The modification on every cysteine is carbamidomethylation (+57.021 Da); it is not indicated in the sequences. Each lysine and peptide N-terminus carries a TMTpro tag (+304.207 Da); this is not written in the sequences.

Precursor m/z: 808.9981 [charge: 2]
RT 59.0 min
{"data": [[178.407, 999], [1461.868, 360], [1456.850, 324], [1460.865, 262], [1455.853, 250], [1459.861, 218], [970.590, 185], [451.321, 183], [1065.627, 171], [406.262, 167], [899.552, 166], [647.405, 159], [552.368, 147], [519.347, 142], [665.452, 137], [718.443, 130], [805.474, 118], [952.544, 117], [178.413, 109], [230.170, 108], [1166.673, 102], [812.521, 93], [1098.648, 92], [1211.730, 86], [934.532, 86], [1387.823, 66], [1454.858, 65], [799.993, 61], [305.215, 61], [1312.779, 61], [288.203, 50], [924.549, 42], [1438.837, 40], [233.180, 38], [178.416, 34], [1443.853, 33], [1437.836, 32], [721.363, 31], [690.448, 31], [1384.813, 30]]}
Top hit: TLQASFLTK
Confidence in the match: secure
Lower-ranked matches: nothing close
Mods: only the fixed ones | Monoisotopic mass: 1615.9794 Da | Mass error: +1.4 ppm | Share of listed intensity explained: 44% | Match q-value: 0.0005 | Taxon: Homo sapiens | Order taken from the database: none
Peak identities:
y6 970.590
y1 451.321
b7 1065.627
b1 406.262
y5 899.552
b3 647.405
y2 552.368
b2 519.347
y3 665.452
b4 718.443
b5 805.474
b6 952.544
b8 1166.673
y4 812.521
y7 1098.648
y8 1211.730
b6-H2O 934.532
precursor-H2O++ 799.993
cleaved tag 305.215
a6 924.549
a4 690.448

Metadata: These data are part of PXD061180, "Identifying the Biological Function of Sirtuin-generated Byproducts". Sample source (organism): Homo sapiens. Sample details: strain: HCT116; material: cell lysate; extract: soluble fraction after 48-58 °C heat gradient; multiplexed treatments: water control, O-acetyl-ADP-ribose, ADP-ribose, nicotinamide, NAD, AMP (1 mM each). Protease used: trypsin. The spectra come from Orbitrap Fusion Lumos, and fragmentation was by HCD.